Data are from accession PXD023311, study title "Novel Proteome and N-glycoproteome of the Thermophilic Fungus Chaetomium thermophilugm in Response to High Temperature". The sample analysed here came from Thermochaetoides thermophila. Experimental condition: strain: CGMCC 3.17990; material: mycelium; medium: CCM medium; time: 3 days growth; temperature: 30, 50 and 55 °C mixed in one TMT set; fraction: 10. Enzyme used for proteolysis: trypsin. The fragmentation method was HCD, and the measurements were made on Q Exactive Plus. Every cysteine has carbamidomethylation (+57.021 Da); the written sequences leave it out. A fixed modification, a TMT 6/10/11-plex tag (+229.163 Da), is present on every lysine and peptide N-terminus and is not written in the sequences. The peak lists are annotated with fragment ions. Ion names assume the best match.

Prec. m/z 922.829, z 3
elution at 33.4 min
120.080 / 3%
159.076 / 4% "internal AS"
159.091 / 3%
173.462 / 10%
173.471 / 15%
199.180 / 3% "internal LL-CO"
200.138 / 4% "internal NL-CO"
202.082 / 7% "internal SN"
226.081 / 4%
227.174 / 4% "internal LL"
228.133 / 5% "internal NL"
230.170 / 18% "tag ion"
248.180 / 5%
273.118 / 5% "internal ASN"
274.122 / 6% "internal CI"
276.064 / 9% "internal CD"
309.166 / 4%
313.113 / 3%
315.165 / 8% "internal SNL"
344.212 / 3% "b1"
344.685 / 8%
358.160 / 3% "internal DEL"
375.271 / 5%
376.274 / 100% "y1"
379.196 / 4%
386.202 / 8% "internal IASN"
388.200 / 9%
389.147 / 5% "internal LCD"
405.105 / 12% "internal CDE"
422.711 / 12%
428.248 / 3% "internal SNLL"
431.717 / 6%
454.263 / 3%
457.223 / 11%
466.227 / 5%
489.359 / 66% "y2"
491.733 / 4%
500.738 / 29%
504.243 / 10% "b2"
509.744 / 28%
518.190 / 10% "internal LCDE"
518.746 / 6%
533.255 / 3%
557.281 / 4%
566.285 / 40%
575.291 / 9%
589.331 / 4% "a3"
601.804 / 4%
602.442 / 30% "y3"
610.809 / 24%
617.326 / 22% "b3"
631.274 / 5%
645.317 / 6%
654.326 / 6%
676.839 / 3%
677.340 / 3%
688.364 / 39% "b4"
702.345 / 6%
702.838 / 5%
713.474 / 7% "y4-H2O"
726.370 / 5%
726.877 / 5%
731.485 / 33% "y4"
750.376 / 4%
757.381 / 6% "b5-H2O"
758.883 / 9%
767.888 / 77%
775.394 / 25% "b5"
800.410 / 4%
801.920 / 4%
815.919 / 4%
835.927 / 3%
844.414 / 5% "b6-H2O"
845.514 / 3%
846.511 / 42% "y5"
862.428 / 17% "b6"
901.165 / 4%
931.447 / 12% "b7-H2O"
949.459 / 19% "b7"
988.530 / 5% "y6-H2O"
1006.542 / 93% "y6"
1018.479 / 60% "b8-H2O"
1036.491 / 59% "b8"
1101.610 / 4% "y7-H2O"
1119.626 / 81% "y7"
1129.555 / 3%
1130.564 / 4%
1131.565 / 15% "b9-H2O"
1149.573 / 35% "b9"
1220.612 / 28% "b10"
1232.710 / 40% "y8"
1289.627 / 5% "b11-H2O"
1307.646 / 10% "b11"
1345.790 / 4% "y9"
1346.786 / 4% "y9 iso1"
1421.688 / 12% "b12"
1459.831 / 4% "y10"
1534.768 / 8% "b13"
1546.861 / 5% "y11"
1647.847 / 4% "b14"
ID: NCIASSSSIASNLLLCDELLK (firm, 99%)
Formula: C112[13C]8H206N28[15N]2O39S2 | From protein: T-complex protein 1 subunit zeta (CTHT_0019120, G0S2Z9) | Position in protein: 505-525 | Species: Chaetomium thermophilum | Neutral mass: 2765.465 Da